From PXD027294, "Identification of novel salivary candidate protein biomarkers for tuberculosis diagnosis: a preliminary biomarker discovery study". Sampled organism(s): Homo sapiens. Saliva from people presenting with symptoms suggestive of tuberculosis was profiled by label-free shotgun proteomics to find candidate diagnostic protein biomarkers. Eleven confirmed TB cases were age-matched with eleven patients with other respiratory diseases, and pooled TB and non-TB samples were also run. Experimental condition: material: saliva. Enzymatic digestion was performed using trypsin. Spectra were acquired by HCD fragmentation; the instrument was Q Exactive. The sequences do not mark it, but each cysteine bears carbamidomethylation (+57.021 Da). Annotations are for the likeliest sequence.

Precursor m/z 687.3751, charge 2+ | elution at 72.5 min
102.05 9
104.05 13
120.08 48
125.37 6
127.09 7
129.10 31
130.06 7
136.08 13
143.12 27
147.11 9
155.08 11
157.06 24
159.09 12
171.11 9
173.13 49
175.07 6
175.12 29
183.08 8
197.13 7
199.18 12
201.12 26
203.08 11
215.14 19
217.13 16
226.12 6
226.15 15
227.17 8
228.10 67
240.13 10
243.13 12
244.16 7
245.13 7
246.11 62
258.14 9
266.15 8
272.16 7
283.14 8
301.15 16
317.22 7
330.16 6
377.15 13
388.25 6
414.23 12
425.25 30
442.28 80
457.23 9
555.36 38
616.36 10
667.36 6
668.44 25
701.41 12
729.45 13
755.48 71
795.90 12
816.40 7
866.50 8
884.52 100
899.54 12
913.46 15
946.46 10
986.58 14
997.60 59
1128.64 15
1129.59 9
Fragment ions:
884.52 → y8
442.28 → y4
755.48 → y7
228.10 → b3-18
246.11 → b3
997.60 → y9
173.13 → internal SL-28
555.36 → y5
425.25 → y4-17
175.12 → y1
143.12 → internal GI-28
201.12 → internal SL
668.44 → y6
157.06 → b2-18
215.14 → internal LE-28
217.13 → internal ML-28
1128.64 → y10
377.15 → b4
104.05 → Imm-M
199.18 → internal LL-28
243.13 → internal LE
203.08 → internal AM
155.08 → internal PG
102.05 → Imm-E
171.11 → internal GI
866.50 → y8-18
227.17 → internal LL
127.09 → internal PG-28
245.13 → internal ML
175.07 → b2
330.16 → internal LES
Suggested sequence: SSAMLESLLPGIR [very high, 99%]
Formula: C59H104N16O19S; Calculated mass: 1372.7384 Da; Explained intensity: 69%; Backbone bonds with an ion: 9 of 12; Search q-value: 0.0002; Source protein: Puromycin-sensitive aminopeptidase (NPEPPS, P55786); Organism: Homo sapiens; Order not shown by the fragments: P10-I12